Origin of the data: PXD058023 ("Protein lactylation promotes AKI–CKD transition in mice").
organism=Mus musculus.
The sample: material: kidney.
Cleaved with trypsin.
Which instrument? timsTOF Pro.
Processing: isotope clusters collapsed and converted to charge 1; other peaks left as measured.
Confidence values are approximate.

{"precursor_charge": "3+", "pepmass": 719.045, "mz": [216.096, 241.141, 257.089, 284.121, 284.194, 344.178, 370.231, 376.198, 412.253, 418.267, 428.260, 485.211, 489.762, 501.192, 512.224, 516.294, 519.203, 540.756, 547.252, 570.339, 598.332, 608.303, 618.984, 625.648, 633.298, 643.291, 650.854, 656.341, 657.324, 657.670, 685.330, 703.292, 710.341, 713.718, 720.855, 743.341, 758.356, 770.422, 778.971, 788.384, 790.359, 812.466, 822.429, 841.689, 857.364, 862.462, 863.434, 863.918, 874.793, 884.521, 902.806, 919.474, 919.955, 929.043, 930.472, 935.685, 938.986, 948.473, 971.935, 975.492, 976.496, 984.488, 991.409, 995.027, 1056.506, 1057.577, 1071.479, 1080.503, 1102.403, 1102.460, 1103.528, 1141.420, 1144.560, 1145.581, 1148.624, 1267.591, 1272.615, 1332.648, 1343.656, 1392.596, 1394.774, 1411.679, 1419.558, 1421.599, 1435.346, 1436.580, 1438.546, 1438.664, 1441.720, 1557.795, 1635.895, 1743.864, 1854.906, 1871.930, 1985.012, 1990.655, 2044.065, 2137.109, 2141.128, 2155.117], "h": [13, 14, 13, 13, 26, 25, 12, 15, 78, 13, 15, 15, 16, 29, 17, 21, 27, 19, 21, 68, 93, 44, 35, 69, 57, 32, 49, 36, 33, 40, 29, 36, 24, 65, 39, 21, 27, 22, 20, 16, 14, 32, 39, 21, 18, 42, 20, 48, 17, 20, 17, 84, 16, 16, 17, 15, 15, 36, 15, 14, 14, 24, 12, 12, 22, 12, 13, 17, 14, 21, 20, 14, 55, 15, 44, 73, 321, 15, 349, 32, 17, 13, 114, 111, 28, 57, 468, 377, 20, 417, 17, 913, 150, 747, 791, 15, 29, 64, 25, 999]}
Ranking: {"GLIQWK[+86.0368]AGAHANSETSASLK": "probable"}
Modified residues: hydroxyisobutyrylation on K6
Elemental formula: C94H151N27O31
Intensity explained: 64%
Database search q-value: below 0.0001
Precursor neutral mass: 2154.113 Da
Residues the ladder does not order: G1-L2, A11-N12, S13-S16, A17-S18, L19-K20
Explained peaks:
y4+ 418.267
y8+ 822.429
y11+ 1144.560
y12++ 608.303
y13+ 1272.615
y14+ 1343.656
y15+ 1557.795
y16+ 1743.864
y17+ 1871.930
y18+ 1985.012
b3+ 284.194
b4+ 412.253
b5+ 598.332
b6+ 812.466
b10+ 1148.624
b18++ 948.473
y16-H2O++ 863.434
y16-NH3++ 863.918
y17-NH3+ 1854.906
y18-NH3++ 984.488
a5+ 570.339
p+ 2155.117